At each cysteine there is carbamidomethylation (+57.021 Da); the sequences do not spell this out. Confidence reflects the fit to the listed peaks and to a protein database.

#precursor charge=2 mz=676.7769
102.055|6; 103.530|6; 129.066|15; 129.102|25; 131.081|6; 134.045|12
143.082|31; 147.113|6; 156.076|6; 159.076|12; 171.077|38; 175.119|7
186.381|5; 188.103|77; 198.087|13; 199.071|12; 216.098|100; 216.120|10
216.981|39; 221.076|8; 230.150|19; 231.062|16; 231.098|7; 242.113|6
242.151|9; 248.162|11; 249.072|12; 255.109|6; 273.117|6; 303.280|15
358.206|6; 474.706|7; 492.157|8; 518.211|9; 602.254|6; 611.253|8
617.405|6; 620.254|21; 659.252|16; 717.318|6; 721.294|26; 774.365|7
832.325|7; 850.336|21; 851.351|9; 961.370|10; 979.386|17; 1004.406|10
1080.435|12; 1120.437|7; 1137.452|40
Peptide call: NTGTEETKQDDD 0.99
Modifications: none
Calculated mass: 1351.5375 Da
Error: +1.3 ppm
Explained intensity: 60%
Backbone bonds with an ion: 9 of 11
Protein: Guanylate cyclase soluble subunit beta-1 (GUCY1B1, Q02153)
Species: Homo sapiens
Neutral mass: 1351.539 Da
Interpreted peaks: 216.098: b2+ | 188.103: a2+ | 1137.452: y10+ | 721.294: y6+ | 620.254: y5+ | 850.336: y7+ | 230.150: int(TK) | 979.386: y8+ | 231.062: y2-H2O+ | 198.087: b2-H2O+ | 1080.435: y9+ | 249.072: y2+ | 199.071: b2-NH3+ | 134.045: y1+ | 159.076: int(TG) | 961.370: y8-H2O+ | 492.157: y4+ | 832.325: y7-H2O+ | 1120.437: y10-NH3+ | 231.098: int(TE) | 131.081: int(TG-CO) | 255.109: b3-H2O+ | 273.117: b3+ | 358.206: int(TKQ) | 102.055: E immonium

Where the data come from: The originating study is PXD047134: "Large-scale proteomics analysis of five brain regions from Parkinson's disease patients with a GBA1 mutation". Species: Homo sapiens. Sample details: material: brain tissue; clinical group: idiopathic Parkinson's disease. The protease used was trypsin. The instrument in this experiment was Q Exactive HF; ions were fragmented by HCD.